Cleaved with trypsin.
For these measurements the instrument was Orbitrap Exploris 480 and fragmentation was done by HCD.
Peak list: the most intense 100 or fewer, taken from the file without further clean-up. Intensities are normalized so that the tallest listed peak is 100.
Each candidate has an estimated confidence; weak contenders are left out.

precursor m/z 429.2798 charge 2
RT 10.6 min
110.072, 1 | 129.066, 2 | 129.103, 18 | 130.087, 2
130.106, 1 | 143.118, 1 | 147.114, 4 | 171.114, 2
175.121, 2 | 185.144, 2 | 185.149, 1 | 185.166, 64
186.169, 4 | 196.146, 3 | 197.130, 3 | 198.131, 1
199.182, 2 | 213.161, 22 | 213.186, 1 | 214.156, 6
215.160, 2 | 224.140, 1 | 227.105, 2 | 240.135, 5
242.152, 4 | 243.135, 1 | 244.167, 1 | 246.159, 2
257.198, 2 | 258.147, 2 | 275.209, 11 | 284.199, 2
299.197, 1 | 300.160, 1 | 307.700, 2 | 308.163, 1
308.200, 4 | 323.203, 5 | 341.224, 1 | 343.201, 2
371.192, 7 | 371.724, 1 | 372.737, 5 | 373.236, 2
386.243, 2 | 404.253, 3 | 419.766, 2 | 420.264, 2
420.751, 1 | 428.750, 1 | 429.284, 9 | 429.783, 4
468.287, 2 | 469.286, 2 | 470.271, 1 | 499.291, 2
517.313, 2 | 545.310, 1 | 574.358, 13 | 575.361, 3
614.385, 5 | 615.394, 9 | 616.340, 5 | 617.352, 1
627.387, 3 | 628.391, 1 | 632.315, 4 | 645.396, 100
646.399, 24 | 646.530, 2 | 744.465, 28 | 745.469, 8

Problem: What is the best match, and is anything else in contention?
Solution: IVAGLEKK (near certain)

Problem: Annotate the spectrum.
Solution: 129.066: internal-AG, 129.103: y1-H2O, 130.087: y1-NH3, 130.106: y1-H2O isotope, 143.118: internal-VA-CO, 147.114: y1, 171.114: internal-VA, 185.166: a2, 186.169: a2 isotope, 213.161: b2, 240.135: internal-EK-H2O, 242.152: internal-AGL, 243.135: internal-LE, 257.198: y2-H2O, 258.147: internal-EK, 275.209: y2, 284.199: b3, 300.160: internal-GLE, 323.203: y6++, 341.224: b4, 371.192: internal-AGLE, 372.737: y7++, 373.236: y7++ isotope, 386.243: y3-H2O, 404.253: y3, 574.358: y5, 575.361: y5 isotope, 627.387: y6-H2O, 628.391: y6-H2O isotope, 645.396: y6, 646.399: y6 isotope, 744.465: y7, 745.469: y7 isotope